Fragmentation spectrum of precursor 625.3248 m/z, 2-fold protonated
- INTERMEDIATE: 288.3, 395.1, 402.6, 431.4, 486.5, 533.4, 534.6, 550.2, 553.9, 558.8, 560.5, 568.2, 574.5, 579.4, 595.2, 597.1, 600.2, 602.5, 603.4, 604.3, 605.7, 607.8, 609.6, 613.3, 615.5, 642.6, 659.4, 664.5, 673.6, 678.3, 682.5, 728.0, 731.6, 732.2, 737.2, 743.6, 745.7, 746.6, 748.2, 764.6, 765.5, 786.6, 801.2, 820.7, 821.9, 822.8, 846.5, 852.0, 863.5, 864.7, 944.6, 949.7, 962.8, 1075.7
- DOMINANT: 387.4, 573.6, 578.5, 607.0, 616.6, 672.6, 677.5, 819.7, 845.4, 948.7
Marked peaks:
288.3  y2
387.4  y3
486.5  y4
573.6  y5
672.6  y6
819.7  y7
948.7  y8
568.2  y10^2
431.4  b4
578.5  b5
677.5  b6
764.6  b7
863.5  b8
1075.7  b10
659.4  b6-H2O
944.6  b9-H2O
616.6  p-H2O^2
574.5  y5 iso1
579.4  b5 iso1
673.6  y6 iso1
678.3  b6 iso1
820.7  y7 iso1
949.7  y8 iso1
Ranking:
- DGEEFVSVVIR | almost certain
Modified residues: none; Elemental formula: C55H88N14O19; Theoretical neutral mass: 1248.6350 Da; Explained intensity: 52%; Bond coverage: 9 of 10; Precursor neutral mass: 1248.635 Da

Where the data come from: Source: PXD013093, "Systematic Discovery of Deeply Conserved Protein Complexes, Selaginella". Material from Selaginella moellendorffii was analysed. Digestion enzyme: trypsin. The instrument used was Orbitrap Fusion Lumos. Fragment masses are of low resolution, good to about 0.5 m/z.